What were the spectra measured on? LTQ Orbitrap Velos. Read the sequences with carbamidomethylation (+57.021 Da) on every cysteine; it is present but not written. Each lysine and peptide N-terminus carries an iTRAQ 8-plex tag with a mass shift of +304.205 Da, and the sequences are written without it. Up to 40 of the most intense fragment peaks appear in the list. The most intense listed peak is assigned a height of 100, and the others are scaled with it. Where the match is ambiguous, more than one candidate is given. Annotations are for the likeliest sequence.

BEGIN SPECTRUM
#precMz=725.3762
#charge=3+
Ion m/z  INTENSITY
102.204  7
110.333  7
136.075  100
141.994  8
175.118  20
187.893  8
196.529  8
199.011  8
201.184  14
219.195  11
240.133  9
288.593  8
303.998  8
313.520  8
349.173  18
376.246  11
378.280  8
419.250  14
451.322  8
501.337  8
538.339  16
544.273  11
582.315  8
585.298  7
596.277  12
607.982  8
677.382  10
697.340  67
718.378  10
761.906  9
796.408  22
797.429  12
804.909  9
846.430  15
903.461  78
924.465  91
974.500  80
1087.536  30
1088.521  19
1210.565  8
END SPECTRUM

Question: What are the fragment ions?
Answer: 175.118 [y1 +R], 718.378 [y6], 846.430 [y8 +GA], 903.461 [y9 +G], 974.500 [y10 +A], 419.250 [b1 +N], 582.315 [b2 +Y], 697.340 [b3 +D], 796.408 [b4 +V], 924.465 [b5 +Q], 1087.536 [b6 +Y], 136.075 [imm Y], 1088.521 [b6 M+1]

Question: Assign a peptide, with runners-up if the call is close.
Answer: {"NYDVQYIAGGATQNSIR": "99%"}

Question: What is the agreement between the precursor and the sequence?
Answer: Calculation gives m/z 725.3763, hence an error of -0.1 ppm.

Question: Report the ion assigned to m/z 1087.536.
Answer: m/z 1087.536 is assigned as b6, that is, the first 6 residues (NYDVQY), charge 1+.

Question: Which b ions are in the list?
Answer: b1, b2, b3, b4, b5 and b6.